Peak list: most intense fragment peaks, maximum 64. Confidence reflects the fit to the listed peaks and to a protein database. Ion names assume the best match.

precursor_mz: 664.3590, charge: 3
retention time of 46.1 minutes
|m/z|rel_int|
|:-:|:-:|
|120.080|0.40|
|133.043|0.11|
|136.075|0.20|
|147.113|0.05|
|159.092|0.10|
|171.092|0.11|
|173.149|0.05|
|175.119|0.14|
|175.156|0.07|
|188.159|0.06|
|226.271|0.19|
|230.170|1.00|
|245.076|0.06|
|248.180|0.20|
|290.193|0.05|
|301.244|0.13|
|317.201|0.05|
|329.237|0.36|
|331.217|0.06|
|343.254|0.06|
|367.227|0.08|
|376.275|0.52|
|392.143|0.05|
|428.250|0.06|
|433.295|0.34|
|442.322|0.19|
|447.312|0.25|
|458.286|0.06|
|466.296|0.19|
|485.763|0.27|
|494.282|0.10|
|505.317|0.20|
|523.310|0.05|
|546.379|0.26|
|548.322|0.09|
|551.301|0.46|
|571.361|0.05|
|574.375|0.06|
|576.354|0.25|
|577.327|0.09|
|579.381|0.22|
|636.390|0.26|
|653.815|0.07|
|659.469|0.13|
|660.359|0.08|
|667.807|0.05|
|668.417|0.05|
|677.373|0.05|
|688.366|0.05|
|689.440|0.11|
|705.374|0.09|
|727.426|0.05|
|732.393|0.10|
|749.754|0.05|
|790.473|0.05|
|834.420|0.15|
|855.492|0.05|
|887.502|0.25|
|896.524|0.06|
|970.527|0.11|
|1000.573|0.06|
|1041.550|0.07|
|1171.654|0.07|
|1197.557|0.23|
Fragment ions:
  376.28 y1 +K[+229.1629]
  505.32 y2 +E
  576.35 y3 +A
  689.44 y4 +L
  367.23 b1 +[+229.1629]-H
  466.30 b2 +V
  579.38 b3 +L
  290.19 b3++
  855.49 b5 +FE
  428.25 b5++
  970.53 b6 +D
  485.76 b6++
  1041.55 b7 +A
  392.14 int FED
  120.08 imm F
  133.04 imm C(cam)
  230.17 intact tag
Plausible peptides: {"[+229.1629]-HVLFEDAC[+57.0215]TLAEK[+229.1629]": 0.99}
PTMs: a TMT 6/10/11-plex tag on the N-terminus, carbamidomethylation on C8 and a TMT 6/10/11-plex tag on K13 | Calculated monoisotopic mass: 1990.0599 Da | Error: -2.4 ppm | Bond coverage: 10 of 12 | Protein match: Ras-related protein Rab-19 (RAB19, A4D1S5) | Stretches of unproven order: F4-E5, C8-T9

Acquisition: Sample from Homo sapiens. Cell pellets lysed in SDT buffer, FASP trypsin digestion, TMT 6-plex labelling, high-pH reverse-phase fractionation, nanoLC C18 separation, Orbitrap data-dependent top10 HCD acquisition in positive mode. Conditions of this sample: strain: SaOS-2; material: osteosarcoma cells; tmt mix: MST4 overexpression and empty vector control, three replicates each. The enzyme used for digestion was trypsin. The instrument in this experiment was Orbitrap Fusion; ions were fragmented by HCD.